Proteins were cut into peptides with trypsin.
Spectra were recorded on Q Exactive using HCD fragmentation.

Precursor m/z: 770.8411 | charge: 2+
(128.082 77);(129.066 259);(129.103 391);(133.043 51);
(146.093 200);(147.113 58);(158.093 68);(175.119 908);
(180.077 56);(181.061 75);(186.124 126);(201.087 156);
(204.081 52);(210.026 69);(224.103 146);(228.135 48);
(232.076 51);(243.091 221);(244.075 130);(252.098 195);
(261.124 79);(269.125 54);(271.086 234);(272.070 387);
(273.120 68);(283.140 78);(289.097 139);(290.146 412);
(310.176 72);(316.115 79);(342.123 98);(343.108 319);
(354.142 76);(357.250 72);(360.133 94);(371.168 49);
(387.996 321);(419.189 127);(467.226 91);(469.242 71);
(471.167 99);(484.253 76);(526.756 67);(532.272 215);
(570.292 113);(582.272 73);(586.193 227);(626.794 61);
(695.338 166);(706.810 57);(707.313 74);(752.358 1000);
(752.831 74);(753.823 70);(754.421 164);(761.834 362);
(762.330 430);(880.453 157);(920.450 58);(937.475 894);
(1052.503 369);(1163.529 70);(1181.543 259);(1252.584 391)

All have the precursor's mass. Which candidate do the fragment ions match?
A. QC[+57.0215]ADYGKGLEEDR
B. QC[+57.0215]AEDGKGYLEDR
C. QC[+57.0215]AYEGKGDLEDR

Answer B: QC[+57.0215]AEDGKGYLEDR.

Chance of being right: 99%
Identified fragments:
mz,ion
175.119,y1
290.146,y2
419.189,y3
532.272,y4
695.338,y5
752.358,y6
880.453,y7
937.475,y8
469.242,y8^2
1052.503,y9
526.756,y9^2
1181.543,y10
1252.584,y11
626.794,y11^2
706.810,y12^2
289.097,b2
360.133,b3
158.093,y1-NH3
273.120,y2-NH3
920.450,y8-NH3
1163.529,y10-H2O
582.272,y10-H2O^2
271.086,b2-H2O
272.070,b2-NH3
342.123,b3-H2O
343.108,b3-NH3
471.167,b4-H2O
586.193,b5-H2O
761.834,precursor-H2O^2
762.330,precursor-NH3^2
186.124,internal GK
201.087,internal AE
204.081,internal C[+57.0215]A-CO
232.076,internal C[+57.0215]A
316.115,internal AED
133.043,immonium C(cam)
707.313,y12^2 isotope